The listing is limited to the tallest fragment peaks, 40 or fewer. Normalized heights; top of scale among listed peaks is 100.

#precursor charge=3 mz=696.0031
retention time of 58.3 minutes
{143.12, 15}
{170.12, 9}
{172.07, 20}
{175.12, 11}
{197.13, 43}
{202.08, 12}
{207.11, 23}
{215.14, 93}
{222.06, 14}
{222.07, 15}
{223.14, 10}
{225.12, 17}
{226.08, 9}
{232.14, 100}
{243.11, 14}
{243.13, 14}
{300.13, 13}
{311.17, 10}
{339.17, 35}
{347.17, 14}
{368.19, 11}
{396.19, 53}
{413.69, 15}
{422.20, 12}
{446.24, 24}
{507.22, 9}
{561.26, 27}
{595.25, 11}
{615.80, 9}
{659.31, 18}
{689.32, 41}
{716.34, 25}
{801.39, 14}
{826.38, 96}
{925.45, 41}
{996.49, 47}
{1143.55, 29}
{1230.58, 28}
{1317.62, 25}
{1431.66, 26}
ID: EINGAGINSSFAVHQDVDGR - very high, 99%
Molecular formula: C87H136N28O32 | Error: -0.0 ppm | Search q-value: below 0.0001 | Protein's organism: Cajanus cajan | Measured neutral mass: 2084.987 Da
Marked peaks:
{143.12, 15} (unassigned)
{170.12, 9} (unassigned)
{172.07, 20} (internal NG)
{175.12, 11} (y1+)
{197.13, 43} (unassigned)
{202.08, 12} (internal NS)
{207.11, 23} (unassigned)
{215.14, 93} (a2+)
{222.06, 14} (unassigned)
{222.07, 15} (unassigned)
{223.14, 10} (unassigned)
{225.12, 17} (b2-H2O+)
{226.08, 9} (unassigned)
{232.14, 100} (y2+)
{243.11, 14} (internal NGA)
{243.13, 14} (b2+)
{300.13, 13} (internal NGAG)
{311.17, 10} (unassigned)
{339.17, 35} (b3-H2O+)
{347.17, 14} (y3+)
{368.19, 11} (unassigned)
{396.19, 53} (b4-H2O+)
{413.69, 15} (y7++)
{422.20, 12} (unassigned)
{446.24, 24} (y4+)
{507.22, 9} (unassigned)
{561.26, 27} (y5+)
{595.25, 11} (unassigned)
{615.80, 9} (y11++)
{659.31, 18} (y12++)
{689.32, 41} (y6+)
{716.34, 25} (y13++)
{801.39, 14} (y15++)
{826.38, 96} (y7+)
{925.45, 41} (y8+)
{996.49, 47} (y9+)
{1143.55, 29} (y10+)
{1230.58, 28} (y11+)
{1317.62, 25} (y12+)
{1431.66, 26} (y13+)

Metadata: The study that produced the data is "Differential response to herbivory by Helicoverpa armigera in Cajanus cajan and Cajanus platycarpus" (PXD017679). Material from Cajanus cajan was analysed. Peptides were generated by digestion with trypsin. Instrument: Q Exactive HF.